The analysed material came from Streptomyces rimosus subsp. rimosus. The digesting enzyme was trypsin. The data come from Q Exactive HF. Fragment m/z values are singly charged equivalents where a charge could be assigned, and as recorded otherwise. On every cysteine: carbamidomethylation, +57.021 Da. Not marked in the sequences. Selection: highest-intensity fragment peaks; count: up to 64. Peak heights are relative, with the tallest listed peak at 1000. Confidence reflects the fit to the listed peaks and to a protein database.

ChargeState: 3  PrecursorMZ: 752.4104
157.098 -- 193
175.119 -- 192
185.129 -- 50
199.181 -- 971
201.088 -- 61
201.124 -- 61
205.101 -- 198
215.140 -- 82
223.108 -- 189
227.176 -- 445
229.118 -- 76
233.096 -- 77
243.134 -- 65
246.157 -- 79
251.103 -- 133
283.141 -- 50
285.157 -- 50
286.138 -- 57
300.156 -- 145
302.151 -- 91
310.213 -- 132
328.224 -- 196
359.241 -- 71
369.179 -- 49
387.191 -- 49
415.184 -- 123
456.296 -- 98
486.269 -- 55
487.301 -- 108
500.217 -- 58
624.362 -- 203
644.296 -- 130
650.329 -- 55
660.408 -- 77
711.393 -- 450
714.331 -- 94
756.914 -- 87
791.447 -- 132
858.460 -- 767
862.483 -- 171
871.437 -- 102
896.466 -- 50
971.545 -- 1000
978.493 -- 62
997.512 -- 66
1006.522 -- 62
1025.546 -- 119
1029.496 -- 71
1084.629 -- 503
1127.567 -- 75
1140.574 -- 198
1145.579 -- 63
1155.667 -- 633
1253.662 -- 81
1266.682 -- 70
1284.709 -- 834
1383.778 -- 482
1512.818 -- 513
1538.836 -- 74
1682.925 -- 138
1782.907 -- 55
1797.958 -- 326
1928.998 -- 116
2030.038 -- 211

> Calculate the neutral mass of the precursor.
First m/z − 1.00728, then × 3: 2254.209 Da.

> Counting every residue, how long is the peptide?
Length: 20 residues.

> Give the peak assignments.
y1 +R at 175.12 | y2 +A at 246.16 | y3 +L at 359.24 | y4 +Q at 487.30 | y5 +H at 624.36 | y6 +S at 711.39 | y7 +F at 858.46 | y8 +L at 971.55 | y9 +I at 1084.63 | y10 +A at 1155.67 | y12 +VE at 1383.78 | y13 +E at 1512.82 | y13^2 at 756.91 | y15 +GI at 1682.93 | b2 +II at 227.18 | b3 +T at 328.22 | y18-NH3^2 at 1006.52 | b3-H2O at 310.21 | b12-H2O at 1266.68 | a2 at 199.18 | internal AI at 185.13 | internal EA at 201.09 | internal EV-CO at 201.12 | internal TM-CO at 205.10 | internal IT at 215.14 | internal EV at 229.12 | internal TM at 233.10 | internal IE at 243.13 | internal NGI at 285.16 | internal GIE at 300.16

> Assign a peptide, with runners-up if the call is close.
IITMNGIEVEAILFSHQLAR [secure, 99%]

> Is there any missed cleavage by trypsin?
Zero.

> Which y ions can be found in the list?
y1, y2, y3, y4, y5, y6, y7, y8, y9, y10, y12, y13 and y15.

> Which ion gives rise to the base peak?
The m/z 971.545 peak is y8, meaning the last 8 residues (LFSHQLAR), charge 1+.

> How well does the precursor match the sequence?
The deviation from the calculated m/z of 752.4121 is -2.2 ppm.